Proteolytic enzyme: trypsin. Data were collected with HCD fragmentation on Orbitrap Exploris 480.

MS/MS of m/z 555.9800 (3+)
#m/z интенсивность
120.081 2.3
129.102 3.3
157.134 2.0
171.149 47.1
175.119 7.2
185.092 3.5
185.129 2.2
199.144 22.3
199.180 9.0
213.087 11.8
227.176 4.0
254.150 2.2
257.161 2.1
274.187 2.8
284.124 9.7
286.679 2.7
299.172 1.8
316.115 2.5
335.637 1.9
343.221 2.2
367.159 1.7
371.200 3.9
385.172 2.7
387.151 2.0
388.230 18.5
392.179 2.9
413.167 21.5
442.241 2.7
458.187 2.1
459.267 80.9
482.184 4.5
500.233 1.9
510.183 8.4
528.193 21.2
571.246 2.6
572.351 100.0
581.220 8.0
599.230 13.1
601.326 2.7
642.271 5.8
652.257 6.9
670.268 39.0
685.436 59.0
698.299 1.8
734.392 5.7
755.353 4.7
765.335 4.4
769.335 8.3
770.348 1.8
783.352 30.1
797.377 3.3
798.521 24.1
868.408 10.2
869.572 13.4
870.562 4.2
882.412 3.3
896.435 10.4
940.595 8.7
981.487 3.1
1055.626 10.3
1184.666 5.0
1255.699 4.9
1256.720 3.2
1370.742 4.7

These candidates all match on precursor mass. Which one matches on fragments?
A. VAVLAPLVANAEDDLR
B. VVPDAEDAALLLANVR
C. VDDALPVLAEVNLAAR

Option B.

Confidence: 99%
Ions assigned: 157.13 = AL-CO internal, 171.15 = a2, 175.12 = y1, 185.09 = PD-CO internal, 185.13 = AL internal, 199.14 = b2, 199.18 = LL-CO internal, 213.09 = PD internal, 227.18 = LL internal, 257.16 = y2-NH3, 274.19 = y2, 284.12 = PDA internal, 286.68 = y5²⁺, 299.17 = LAN internal, 316.12 = DAE internal, 343.22 = y6²⁺, 371.20 = y3-NH3, 387.15 = AEDA internal, 388.23 = y3, 413.17 = PDAE internal, 442.24 = y4-NH3, 459.27 = y4, 528.19 = PDAED internal, 572.35 = y5, 599.23 = PDAEDA internal, 685.44 = y6, 734.39 = y14²⁺, 798.52 = y7, 868.41 = b9, 940.60 = y9, 981.49 = b10, 1055.63 = y10, 1184.67 = y11, 1255.70 = y12